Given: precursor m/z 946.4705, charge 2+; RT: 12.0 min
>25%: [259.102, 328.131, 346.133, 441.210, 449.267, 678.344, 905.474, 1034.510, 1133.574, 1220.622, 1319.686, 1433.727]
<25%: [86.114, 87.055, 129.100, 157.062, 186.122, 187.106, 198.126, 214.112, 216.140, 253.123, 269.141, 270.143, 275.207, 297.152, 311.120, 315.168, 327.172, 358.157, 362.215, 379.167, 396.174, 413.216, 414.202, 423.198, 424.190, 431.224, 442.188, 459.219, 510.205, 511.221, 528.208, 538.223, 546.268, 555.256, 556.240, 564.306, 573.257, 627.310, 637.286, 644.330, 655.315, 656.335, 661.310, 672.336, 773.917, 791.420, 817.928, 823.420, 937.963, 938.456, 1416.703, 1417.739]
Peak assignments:
275.207  y2 +KK
449.267  y4 +SS
564.306  y5 +D
678.344  y6 +N
791.420  y7 +I
905.474  y8 +N
1034.510  y9 +E
1133.574  y10 +V
1220.622  y11 +S
1319.686  y12 +V
1433.727  y13 +N
773.917  y14(2+) +I
259.102  b3 +SGN
346.133  b4 +S
459.219  b5 +I
573.257  b6 +N
672.336  b7 +V
129.100  y1-18
546.268  y5-18
661.310  y6-17
1416.703  y13-17
328.131  b4-18
441.210  b5-18
442.188  b5-17
555.256  b6-18
556.240  b6-17
655.315  b7-17
431.224  a5
644.330  a7
937.963  p-17(2+)
187.106  int VS
297.152  int NSI-18
315.168  int NSI
87.055  N immonium
938.456  p-17(2+) 13C
First choice: SGNSINVSVENINDSSKK
Assignment confidence: 0.99
Mods: none
Elemental formula: C76H130N24O32
Calculated mass: 1890.9283 Da
Precursor mass error: -1.0 ppm
Protein: Dihydrolipoyl dehydrogenase (LOC102655391, A0A7M7MTH1)
Species: Apis mellifera
Residues the ladder does not order: S1-N3

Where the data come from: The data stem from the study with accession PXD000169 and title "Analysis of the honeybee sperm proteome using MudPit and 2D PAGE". Species sampled: Apis mellifera. Sample details: material: sperm; time: adult male, 2-3 weeks after emergence; method: MudPIT, strong cation exchange then C18, Agilent QTOF. Protein cleavage by trypsin.